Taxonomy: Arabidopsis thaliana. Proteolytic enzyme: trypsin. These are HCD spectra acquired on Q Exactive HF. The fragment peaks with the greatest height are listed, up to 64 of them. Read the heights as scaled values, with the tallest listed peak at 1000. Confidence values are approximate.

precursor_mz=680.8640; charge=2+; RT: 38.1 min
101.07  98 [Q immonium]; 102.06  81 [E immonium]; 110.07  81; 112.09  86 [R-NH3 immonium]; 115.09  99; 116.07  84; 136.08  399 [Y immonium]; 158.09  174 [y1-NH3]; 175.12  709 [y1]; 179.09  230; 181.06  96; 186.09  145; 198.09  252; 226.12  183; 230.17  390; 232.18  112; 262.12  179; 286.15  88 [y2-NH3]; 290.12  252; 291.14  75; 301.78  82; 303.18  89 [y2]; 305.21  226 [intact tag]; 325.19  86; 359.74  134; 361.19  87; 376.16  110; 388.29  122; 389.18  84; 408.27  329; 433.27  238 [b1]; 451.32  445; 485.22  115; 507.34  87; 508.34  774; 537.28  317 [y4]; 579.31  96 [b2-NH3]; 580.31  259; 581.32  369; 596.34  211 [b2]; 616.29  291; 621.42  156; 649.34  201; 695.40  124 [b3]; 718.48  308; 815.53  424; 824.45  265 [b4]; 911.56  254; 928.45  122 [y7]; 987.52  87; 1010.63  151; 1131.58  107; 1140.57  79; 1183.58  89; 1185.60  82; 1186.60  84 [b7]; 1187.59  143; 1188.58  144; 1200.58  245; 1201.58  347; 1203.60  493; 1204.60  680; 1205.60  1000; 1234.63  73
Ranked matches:
- (tmtpro)-QYVEYAQR [99%]
Modified residues: a TMTpro tag on the N-terminus
Chemical formula: C55[13C]7H94N14[15N]2O18
Monoisotopic mass: 1359.7108 Da
Error: +2.0 ppm
Bond coverage: 6 of 7
Stretches of unproven order: Y5-A6